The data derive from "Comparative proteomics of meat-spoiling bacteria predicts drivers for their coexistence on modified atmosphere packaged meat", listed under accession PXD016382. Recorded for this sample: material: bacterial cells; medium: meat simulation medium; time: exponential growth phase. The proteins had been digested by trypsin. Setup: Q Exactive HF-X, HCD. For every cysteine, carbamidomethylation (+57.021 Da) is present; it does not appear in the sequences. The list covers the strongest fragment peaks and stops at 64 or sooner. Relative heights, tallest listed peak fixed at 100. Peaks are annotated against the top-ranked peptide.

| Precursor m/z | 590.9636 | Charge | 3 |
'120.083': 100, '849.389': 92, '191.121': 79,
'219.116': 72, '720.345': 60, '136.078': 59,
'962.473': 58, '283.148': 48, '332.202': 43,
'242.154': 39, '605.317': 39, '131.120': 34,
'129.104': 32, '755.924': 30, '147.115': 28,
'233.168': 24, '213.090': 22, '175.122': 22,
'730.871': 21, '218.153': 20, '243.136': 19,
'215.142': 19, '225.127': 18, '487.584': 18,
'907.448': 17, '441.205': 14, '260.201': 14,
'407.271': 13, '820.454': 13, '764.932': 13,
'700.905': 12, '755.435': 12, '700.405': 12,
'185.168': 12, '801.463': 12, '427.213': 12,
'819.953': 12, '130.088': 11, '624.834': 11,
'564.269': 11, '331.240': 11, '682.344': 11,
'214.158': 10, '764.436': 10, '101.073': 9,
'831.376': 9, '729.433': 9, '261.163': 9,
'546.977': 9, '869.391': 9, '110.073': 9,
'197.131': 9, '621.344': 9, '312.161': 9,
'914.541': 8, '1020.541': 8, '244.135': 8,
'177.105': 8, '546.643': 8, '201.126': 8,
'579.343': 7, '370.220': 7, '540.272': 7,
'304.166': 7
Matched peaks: 110.073 immonium H, 120.083 immonium F, 136.078 immonium Y, 175.122 y1, 283.148 a2, 312.161 internal PDV, 427.213 y3, 441.205 internal PDVE, 487.584 y12+++, 564.269 y4, 624.834 y10++, 682.344 y11++, 730.871 y12++, 907.448 y7, 1020.541 y8
Assignment: YFPDVEITELHHDR (near certain)
PTMs: none; Formula: C80H115N21O25; Cleavages seen: 8 of 13; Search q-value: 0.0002; Neutral mass: 1769.869 Da
Probable co-eluting peptide: AFIEDGMIER/2 at m/z 590.79, with 219.116 b2, 304.166 y2, 332.202 b3, 605.317 y5, 720.345 y6, 849.389 y7, 962.473 y8